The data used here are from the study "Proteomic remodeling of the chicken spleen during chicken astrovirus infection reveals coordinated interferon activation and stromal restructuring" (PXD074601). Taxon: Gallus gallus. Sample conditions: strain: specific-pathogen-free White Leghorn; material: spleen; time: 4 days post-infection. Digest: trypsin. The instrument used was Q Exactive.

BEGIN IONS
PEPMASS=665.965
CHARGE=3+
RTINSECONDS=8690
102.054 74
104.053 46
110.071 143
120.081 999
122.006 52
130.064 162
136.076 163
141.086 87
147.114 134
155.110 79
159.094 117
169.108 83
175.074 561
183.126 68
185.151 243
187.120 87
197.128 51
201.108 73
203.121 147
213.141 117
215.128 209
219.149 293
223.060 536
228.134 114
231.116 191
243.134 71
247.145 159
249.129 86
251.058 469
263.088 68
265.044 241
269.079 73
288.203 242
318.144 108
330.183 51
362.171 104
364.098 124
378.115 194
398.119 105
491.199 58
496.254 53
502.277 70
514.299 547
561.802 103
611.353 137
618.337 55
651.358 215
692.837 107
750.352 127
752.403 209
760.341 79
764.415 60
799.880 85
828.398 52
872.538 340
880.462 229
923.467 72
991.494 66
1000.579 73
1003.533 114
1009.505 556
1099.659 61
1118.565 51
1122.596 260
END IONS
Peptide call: TC[+45.9877]FVDC[+45.9877]LIEQTHPEIR - 0.99
Mods: methylthio (MMTS) blocking on C2 and methylthio (MMTS) blocking on C6 | Monoisotopic mass: 1994.8722 Da | Backbone bonds with an ion: 11 of 15 | Organism: Gallus gallus | Observed mass: 1994.873 Da | Residues whose order the peaks leave open: T1-F3, P13-E14, I15-R16
Peak labels: {"imm(F)": 120.081, "y8": 1009.505, "y4": 514.299, "a2": 223.060, "internal-FV-CO": 219.149, "y9": 1122.596, "y2": 288.203, "y7": 880.462, "y5": 651.358, "y6": 752.403, "internal-DC[+45.9877]L": 378.115, "internal-FV": 247.145, "imm(H)": 110.071, "y12++": 750.352, "internal-VDC[+45.9877]": 364.098, "y11++": 692.837, "b3": 398.119, "internal-FVD": 362.171, "y9++": 561.802, "y13++": 799.880, "imm(E)": 102.054, "internal-IE": 243.134, "internal-C[+45.9877]L": 263.088, "y8-H2O": 991.494, "internal-DC[+45.9877]LI": 491.199, "y10++": 618.337, "y8-H2O++": 496.254}